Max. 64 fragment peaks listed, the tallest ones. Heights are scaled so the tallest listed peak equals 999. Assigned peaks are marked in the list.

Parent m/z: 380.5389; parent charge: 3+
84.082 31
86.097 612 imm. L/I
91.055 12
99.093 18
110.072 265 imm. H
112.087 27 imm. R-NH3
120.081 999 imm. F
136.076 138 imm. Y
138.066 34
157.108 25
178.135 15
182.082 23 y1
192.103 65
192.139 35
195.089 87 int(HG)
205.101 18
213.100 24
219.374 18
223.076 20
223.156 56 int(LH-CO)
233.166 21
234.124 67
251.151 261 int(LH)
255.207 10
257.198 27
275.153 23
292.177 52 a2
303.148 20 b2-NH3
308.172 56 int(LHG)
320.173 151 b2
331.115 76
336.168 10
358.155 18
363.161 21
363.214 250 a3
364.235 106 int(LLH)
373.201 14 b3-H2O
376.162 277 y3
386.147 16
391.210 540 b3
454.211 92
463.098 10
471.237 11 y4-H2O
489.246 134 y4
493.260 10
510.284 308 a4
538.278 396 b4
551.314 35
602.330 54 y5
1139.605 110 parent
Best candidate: RYAFLLHGY (0.99)
Modified residues: none | Monoisotopic mass: 1138.5924 Da | Error: +2.2 ppm | Matched intensity: 87% | Backbone bonds with an ion: 6 of 8 | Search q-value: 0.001

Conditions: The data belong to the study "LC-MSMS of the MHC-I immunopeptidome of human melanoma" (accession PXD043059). Sampled organism(s): Homo sapiens. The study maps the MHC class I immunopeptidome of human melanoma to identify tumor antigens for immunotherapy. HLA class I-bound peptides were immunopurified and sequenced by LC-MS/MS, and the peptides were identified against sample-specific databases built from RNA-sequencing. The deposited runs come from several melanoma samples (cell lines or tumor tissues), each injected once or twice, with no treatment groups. Sample conditions: extract: MHC class I immunoprecipitated peptides. A protease was not used on the sample before the peptides were measured. The mass spectrometer used for acquisition was orbitrap.